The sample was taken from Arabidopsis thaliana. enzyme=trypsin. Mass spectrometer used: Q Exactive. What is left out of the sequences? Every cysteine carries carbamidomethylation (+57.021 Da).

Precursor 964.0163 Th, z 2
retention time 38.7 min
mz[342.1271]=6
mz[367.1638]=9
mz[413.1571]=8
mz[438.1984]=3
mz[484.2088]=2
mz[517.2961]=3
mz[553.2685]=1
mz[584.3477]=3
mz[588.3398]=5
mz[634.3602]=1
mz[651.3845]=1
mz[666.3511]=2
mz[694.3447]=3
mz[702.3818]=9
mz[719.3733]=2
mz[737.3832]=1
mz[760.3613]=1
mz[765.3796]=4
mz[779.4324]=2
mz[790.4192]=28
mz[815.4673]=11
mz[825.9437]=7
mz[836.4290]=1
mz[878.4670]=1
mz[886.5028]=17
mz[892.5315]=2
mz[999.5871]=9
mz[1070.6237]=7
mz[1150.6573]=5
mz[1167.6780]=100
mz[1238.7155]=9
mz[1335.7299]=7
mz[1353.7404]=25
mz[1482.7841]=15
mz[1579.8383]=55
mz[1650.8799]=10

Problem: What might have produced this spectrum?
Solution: LYAPES[Formyl]APALALNAQIEK (0.90)

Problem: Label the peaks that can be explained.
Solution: y4 = 517.2961; y11++ = 584.3477; y5 = 588.3398; y6 = 702.3818; b7 = 760.3613; y15++ = 790.4192; y7 = 815.4673; y16++ = 825.9437; y8 = 886.5028; y9 = 999.5871; y10 = 1070.6237; y11-NH3 = 1150.6573; y11 = 1167.6780; y12 = 1238.7155; y13-H2O = 1335.7299; y13 = 1353.7404; y14 = 1482.7841; y15 = 1579.8383; y16 = 1650.8799

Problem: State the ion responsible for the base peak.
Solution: m/z 1167.6780 represents y11, namely the last 11 residues (PALALNAQIEK), charge 1+.

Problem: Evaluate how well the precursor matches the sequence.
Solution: m/z (calc) = 964.0122; error = +4.3 ppm.